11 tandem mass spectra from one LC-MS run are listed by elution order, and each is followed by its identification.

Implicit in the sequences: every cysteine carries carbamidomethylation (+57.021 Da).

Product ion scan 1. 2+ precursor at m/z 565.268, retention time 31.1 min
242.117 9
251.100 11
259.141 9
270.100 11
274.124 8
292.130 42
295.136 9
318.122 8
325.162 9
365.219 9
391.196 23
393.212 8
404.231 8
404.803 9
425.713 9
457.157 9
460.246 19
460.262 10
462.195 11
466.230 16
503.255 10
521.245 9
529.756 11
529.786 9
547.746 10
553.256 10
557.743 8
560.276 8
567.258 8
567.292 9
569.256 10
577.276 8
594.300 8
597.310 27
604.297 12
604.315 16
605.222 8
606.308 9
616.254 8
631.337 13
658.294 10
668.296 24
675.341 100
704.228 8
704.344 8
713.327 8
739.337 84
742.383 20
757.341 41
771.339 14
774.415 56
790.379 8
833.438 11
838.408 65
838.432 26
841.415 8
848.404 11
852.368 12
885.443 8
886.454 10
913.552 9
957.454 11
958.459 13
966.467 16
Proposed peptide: YQVATSSAM(+15.99)R
How sure: confident
Elemental formula: C46H76N14O17S
Bond coverage: 5 of 9
Precursor neutral mass: 1128.521 Da
Residues whose order the peaks leave open: S6-R10
Peaks accounted for: {"y5": 567.258, "y6 +T": 668.296, "y7 +A": 739.337, "y8 +V": 838.408, "y9 +Q": 966.467, "b2 +YQ": 292.130, "b3 +V": 391.196, "y5-CH4SO": 503.255, "y7-CH4SO": 675.341, "y8-CH4SO": 774.415, "b8-H2O": 790.379}

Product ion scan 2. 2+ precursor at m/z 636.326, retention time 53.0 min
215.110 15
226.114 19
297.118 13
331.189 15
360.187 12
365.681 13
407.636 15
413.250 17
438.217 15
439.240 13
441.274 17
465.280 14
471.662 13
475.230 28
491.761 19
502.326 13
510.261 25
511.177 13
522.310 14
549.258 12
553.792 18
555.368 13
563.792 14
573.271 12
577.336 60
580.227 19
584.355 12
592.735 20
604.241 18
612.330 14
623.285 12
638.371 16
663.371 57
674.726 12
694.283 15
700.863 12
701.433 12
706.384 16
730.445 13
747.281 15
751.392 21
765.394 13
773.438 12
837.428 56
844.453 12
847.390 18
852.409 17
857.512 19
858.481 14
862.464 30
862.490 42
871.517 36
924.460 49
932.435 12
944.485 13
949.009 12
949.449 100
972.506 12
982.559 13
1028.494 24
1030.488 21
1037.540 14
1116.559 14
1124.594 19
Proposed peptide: FSLSSSSSQITK
How sure: probable
Elemental formula: C54H90N14O21
Bond coverage: 5 of 11
Precursor neutral mass: 1270.637 Da
Residues whose order the peaks leave open: S7-K12
Peaks accounted for: {"y6": 663.371, "y8 +SS": 837.428, "y9 +S": 924.460, "y10 +L": 1037.540, "y11 +S": 1124.594, "y11-H2O(2+)": 553.792}

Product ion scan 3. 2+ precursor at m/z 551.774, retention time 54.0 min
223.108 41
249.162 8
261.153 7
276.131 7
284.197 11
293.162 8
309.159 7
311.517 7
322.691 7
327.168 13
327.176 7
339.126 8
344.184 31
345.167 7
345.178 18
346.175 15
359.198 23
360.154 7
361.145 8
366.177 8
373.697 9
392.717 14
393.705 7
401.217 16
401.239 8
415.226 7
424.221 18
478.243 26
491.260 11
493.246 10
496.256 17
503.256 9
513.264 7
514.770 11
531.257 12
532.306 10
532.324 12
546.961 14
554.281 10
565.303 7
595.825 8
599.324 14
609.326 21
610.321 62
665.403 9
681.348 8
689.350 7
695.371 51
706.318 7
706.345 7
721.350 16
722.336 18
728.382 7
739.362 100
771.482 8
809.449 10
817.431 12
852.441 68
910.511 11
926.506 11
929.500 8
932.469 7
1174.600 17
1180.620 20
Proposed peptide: SYLETFQSK
How sure: probable
Elemental formula: C50H75N11O17
Bond coverage: 3 of 8
Precursor neutral mass: 1101.533 Da
Residues whose order the peaks leave open: S1-Y2, T5-K9
Peaks accounted for: {"y5": 610.321, "y6 +E": 739.362, "y7 +L": 852.441, "y3-NH3": 345.178, "y4-H2O": 491.260, "y6-H2O": 721.350, "y6-NH3": 722.336, "b3-H2O": 346.175, "a2": 223.108, "int(LET)": 344.184}

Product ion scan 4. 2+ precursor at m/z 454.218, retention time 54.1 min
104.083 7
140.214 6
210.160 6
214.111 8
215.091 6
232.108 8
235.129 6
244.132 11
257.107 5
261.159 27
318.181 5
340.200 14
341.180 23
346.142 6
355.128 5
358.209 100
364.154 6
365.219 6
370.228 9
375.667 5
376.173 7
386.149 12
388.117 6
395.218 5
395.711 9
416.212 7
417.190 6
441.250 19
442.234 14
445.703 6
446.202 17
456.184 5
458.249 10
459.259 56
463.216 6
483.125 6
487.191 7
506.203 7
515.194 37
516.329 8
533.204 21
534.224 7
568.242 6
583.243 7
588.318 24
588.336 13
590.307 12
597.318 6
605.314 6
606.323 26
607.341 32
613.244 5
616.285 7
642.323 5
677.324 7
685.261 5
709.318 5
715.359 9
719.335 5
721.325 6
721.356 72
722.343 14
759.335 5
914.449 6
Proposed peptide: WDFTPNK
How sure: confident
Elemental formula: C43H58N10O12
Bond coverage: 5 of 6
Precursor neutral mass: 906.421 Da
Residues whose order the peaks leave open: N6-K7
Peaks accounted for: {"y2 +NK": 261.159, "y3 +P": 358.209, "y4 +T": 459.259, "y5 +F": 606.323, "y6 +D": 721.356, "y2-NH3": 244.132, "y3-H2O": 340.200, "y3-NH3": 341.180, "y4-H2O": 441.250, "y4-NH3": 442.234, "y5-H2O": 588.318, "precursor-NH3(2+)": 445.703, "int(DFT-H2O)": 346.142, "int(DFT)": 364.154}

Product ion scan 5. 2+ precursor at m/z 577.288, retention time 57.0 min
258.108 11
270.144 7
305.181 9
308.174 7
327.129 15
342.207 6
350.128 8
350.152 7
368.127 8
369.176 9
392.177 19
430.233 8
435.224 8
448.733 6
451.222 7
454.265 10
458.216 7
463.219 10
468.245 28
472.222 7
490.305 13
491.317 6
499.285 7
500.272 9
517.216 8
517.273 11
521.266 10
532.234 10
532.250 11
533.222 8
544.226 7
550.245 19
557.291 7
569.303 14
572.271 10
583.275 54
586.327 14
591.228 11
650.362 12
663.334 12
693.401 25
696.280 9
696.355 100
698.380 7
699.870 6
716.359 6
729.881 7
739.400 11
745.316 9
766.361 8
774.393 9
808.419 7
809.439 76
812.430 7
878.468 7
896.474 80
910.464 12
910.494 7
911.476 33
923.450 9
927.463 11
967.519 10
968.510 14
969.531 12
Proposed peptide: GEASLIDYASK
How sure: confident
Elemental formula: C50H80N12O19
Bond coverage: 7 of 10
Precursor neutral mass: 1152.561 Da
Residues whose order the peaks leave open: G1-E2, A9-K11
Peaks accounted for: {"y3 +ASK": 305.181, "y4 +Y": 468.245, "y5 +D": 583.275, "y6 +I": 696.355, "y7 +L": 809.439, "y8 +S": 896.474, "y8(2+)": 448.733, "y9 +A": 967.519, "b3 +GEA": 258.108, "b5 +SL": 458.216, "y4-NH3": 451.222, "y8-H2O": 878.468, "b4-H2O": 327.129, "int(IDYA)": 463.219}

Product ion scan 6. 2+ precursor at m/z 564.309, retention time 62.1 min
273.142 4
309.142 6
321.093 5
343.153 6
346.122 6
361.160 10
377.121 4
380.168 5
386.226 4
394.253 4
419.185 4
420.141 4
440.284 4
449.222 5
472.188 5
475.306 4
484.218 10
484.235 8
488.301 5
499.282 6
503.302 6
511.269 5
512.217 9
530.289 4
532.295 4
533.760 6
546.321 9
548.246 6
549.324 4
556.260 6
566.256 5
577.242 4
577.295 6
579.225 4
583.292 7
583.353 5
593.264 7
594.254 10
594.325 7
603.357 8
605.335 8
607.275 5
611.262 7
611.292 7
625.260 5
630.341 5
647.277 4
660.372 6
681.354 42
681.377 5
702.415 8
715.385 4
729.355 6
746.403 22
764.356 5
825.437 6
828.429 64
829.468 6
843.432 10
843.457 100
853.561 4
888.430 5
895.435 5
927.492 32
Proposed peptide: SIVFSNYVAK
How sure: probable
Elemental formula: C53H82N12O15
Bond coverage: 4 of 9
Precursor neutral mass: 1126.603 Da
Residues whose order the peaks leave open: S1-I2, N6-K10
Peaks accounted for: {"y5": 594.325, "y6 +S": 681.354, "y7 +F": 828.429, "y8 +V": 927.492, "y5-NH3": 577.295, "int(FSNY)": 512.217}

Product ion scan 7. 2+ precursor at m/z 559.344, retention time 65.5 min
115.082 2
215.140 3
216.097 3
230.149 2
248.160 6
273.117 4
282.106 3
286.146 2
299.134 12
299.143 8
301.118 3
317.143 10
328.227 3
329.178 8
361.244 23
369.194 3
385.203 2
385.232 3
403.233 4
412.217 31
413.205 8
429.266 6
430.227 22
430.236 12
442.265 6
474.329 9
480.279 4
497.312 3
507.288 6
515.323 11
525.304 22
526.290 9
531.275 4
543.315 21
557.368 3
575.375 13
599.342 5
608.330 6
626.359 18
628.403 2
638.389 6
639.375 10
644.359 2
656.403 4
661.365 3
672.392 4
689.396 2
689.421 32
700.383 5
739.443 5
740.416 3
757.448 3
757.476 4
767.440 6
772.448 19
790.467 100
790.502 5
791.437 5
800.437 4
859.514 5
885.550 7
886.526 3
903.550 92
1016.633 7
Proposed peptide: TLITNTILTK
How sure: confident
Elemental formula: C50H92N12O16
Bond coverage: 8 of 9
Precursor neutral mass: 1116.673 Da
Residues whose order the peaks leave open: T9-K10
Peaks accounted for: {"y2 +TK": 248.160, "y3 +L": 361.244, "y4 +I": 474.329, "y5 +T": 575.375, "y6 +N": 689.421, "y7 +T": 790.467, "y8 +I": 903.550, "y9 +L": 1016.633, "b2 +TL": 215.140, "b3 +I": 328.227, "b4 +T": 429.266, "b5 +N": 543.315, "b6 +T": 644.359, "b7 +I": 757.448, "y2-H2O": 230.149, "y5-H2O": 557.368, "y6-NH3": 672.392, "y7-H2O": 772.448, "y8-H2O": 885.550, "y8-NH3": 886.526, "b5-H2O": 525.304, "b5-NH3": 526.290, "b6-H2O": 626.359, "b7-H2O": 739.443, "b7-NH3": 740.416, "a5": 515.323, "int(TN)": 216.097, "int(TNT-H2O)": 299.134, "int(TNT)": 317.143, "int(ITNT)": 430.227, "int(LITN)": 442.265}

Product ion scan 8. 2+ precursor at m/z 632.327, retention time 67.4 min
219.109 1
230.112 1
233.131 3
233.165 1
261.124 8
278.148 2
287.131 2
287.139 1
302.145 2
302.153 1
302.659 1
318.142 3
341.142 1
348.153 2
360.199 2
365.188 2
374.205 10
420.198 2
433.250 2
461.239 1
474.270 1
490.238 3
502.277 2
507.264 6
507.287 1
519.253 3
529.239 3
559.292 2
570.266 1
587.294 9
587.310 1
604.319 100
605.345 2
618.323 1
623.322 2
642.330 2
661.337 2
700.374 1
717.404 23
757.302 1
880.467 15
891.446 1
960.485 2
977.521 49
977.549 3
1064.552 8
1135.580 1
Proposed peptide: GAASPYLPFGAGR
How sure: confident
Elemental formula: C58H86N16O16
Bond coverage: 8 of 12
Precursor neutral mass: 1262.639 Da
Residues whose order the peaks leave open: G1-A2, G10-R13
Peaks accounted for: {"y4": 360.199, "y5 +F": 507.264, "y6 +P": 604.319, "y7 +L": 717.404, "y8 +Y": 880.467, "y9 +P": 977.521, "y10 +S": 1064.552, "y11 +A": 1135.580, "b4": 287.139, "y5-NH3": 490.238, "y6-NH3": 587.294, "y7-NH3": 700.374, "y9-NH3": 960.485, "y11-H2O(2+)": 559.292, "b6-H2O": 529.239, "b7-H2O": 642.330, "precursor-H2O(2+)": 623.322, "int(AAS)": 230.112, "int(PY)": 261.124, "int(SPY)": 348.153, "int(PYL)": 374.205, "int(SPYL)": 461.239}

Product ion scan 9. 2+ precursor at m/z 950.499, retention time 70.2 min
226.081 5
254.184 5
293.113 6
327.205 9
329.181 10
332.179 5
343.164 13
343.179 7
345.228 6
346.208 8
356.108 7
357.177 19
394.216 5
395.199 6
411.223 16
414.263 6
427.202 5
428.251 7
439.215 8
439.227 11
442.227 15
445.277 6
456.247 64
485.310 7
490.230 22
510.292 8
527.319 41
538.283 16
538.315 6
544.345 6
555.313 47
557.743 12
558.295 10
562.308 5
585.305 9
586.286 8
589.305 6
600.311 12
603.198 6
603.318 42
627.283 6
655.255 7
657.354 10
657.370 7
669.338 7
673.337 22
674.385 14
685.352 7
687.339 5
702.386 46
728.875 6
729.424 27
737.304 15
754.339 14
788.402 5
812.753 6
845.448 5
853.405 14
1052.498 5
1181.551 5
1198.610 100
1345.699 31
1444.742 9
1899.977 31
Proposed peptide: VLNEVFPNEENAVVQAK
How sure: confident
Elemental formula: C84H134N22O28
Bond coverage: 8 of 16
Precursor neutral mass: 1898.983 Da
Residues whose order the peaks leave open: V1-N3, P7-E10, N11-A12, Q15-K17
Peaks accounted for: {"y3 +QAK": 346.208, "y4 +V": 445.277, "y5 +V": 544.345, "y7 +NA": 729.424, "y11": 1198.610, "y12(2+) +F": 673.337, "y13 +V": 1444.742, "b3 +VLN": 327.205, "b4 +E": 456.247, "b5 +V": 555.313, "b6 +F": 702.386, "y3-NH3": 329.181, "y4-NH3": 428.251, "y5-NH3": 527.319, "b4-NH3": 439.215, "b5-NH3": 538.283, "b6-NH3": 685.352, "a6": 674.385, "precursor": 1899.977, "int(NEV)": 343.164, "int(LNE)": 357.177, "int(NEVF)": 490.230}

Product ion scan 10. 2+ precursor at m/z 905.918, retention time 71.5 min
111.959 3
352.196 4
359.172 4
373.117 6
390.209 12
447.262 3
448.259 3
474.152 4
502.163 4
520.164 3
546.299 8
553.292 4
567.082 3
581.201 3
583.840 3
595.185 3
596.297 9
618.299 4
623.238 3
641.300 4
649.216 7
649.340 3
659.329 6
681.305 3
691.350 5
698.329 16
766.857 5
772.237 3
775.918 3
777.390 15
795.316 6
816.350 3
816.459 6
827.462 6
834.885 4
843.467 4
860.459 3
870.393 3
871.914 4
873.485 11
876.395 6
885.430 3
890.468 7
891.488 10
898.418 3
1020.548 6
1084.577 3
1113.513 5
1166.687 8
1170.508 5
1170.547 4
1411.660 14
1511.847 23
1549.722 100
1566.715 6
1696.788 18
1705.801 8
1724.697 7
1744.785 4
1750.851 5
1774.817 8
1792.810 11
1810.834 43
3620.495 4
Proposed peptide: GGFPGPQGPFYCGVGTGR
How sure: probable
Elemental formula: C81H115N23O23S
Bond coverage: 7 of 17
Precursor neutral mass: 1809.821 Da
Residues whose order the peaks leave open: G5-Q7, P9-C12, G13-V14, G15-R18
Peaks accounted for: {"y4": 390.209, "y6 +GV": 546.299, "y10": 1113.513, "y15": 1549.722, "y16 +F": 1696.788, "b4": 359.172, "b7 +GPQ": 641.300, "b8 +G": 698.329, "y15-NH3(2+)": 766.857, "b8-NH3": 681.305, "precursor": 1810.834}

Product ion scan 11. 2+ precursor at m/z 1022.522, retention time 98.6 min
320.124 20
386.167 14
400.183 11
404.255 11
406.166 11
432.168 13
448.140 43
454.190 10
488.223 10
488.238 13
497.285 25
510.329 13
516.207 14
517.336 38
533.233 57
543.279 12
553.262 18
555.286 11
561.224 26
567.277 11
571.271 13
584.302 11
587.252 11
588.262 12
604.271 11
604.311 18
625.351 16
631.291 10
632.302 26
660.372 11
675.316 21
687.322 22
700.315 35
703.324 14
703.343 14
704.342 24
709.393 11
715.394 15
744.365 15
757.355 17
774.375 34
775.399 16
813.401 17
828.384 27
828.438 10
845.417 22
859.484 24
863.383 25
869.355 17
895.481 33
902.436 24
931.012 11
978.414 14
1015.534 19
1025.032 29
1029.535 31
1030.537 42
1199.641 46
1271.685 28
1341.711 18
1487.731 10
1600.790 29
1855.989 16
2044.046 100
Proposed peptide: VNDGFVAAAGITTSLMSVYK
How sure: probable
Elemental formula: C91H146N22O29S
Bond coverage: 8 of 19
Precursor neutral mass: 2043.029 Da
Residues whose order the peaks leave open: V1-G4, T12-K20
Peaks accounted for: {"y9": 1029.535, "y11 +GI": 1199.641, "y13 +AA": 1341.711, "b4": 386.167, "b5 +F": 533.233, "b6 +V": 632.302, "b7 +A": 703.343, "b8 +A": 774.375, "b9 +A": 845.417, "b10 +G": 902.436, "b11 +I": 1015.534, "b5-NH3": 516.207, "b8-NH3": 757.355, "b9-NH3": 828.384, "a6": 604.311, "precursor": 2044.046, "int(DGF)": 320.124}

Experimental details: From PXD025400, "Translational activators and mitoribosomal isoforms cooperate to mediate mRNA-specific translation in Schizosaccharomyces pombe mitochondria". The sample analysed here came from Schizosaccharomyces pombe 927. The study identifies translational activators (Cbp7, Cbp8) and partners controlling Cytb and Cox1 synthesis in fission yeast mitochondria. cMyc-tagged Cbp7, Mrh5 and Ppr4 were immunoprecipitated from mitochondrial extracts, with an untagged wild type as control, and co-purifying proteins were identified by LC-MS/MS. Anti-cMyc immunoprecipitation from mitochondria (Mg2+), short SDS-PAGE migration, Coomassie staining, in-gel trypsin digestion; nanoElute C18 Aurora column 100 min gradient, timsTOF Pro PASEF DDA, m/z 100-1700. Sample details: material: mitochondria; extract: anti-cMyc immunoprecipitate. The sample was digested using trypsin. The spectra were recorded on timsTOF Pro.